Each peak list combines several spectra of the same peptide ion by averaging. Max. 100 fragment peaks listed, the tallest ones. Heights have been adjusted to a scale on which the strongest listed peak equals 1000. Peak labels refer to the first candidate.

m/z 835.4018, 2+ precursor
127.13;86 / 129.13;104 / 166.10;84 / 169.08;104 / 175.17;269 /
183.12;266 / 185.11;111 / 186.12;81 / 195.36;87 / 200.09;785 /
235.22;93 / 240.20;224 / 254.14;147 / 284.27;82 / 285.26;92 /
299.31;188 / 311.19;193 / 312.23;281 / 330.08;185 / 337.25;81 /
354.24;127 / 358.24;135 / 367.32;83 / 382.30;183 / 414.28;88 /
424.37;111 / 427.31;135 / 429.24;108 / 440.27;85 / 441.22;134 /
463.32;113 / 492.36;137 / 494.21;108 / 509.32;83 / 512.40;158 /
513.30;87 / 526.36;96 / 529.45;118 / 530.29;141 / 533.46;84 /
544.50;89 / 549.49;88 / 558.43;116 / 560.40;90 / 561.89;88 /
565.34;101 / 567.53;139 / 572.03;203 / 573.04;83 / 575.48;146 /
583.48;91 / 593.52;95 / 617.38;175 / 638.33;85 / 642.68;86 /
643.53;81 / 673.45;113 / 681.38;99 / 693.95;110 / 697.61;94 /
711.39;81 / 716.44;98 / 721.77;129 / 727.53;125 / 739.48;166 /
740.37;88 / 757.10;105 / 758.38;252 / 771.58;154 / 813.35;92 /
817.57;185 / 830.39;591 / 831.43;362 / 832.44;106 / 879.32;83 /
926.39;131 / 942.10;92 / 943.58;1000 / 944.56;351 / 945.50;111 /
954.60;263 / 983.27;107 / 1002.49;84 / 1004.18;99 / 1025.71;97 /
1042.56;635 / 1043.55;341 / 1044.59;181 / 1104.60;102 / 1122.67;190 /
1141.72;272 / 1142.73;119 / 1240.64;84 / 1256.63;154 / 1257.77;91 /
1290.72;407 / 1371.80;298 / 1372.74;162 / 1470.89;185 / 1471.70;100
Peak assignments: y1 (175.17), b2-17 (183.12), b2 (200.09), b3 (299.31), y2 (312.23), b4 (414.28), y3 (441.22), b5-17 (512.40), b5 (529.45), y6 (716.44), b7 (727.53), y7 (830.39), y7 isotope (831.43), y8 (943.58), y8 isotope (944.56), b9 (954.60), y9 (1042.56), y9 isotope (1043.55), y10 (1141.72), y10 isotope (1142.73), y11 (1256.63), y11 isotope (1257.77), y12 (1371.80), y12 isotope (1372.74), y13 (1470.89), y13 isotope (1471.70)
Candidates, best first:
#1 AQVDDVVINGSMEHR - 99%
Formula: C68H112N22O25S | Monoisotopic mass: 1668.7890 Da | Matched intensity: 46% | Backbone bonds with an ion: 11 of 14 | Residues the ladder does not order: A1-Q2, G10-M12

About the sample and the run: The sample was obtained from Zea mays. Fragmentation method: HCD. The fragment scans are low resolution (about ±0.5 m/z).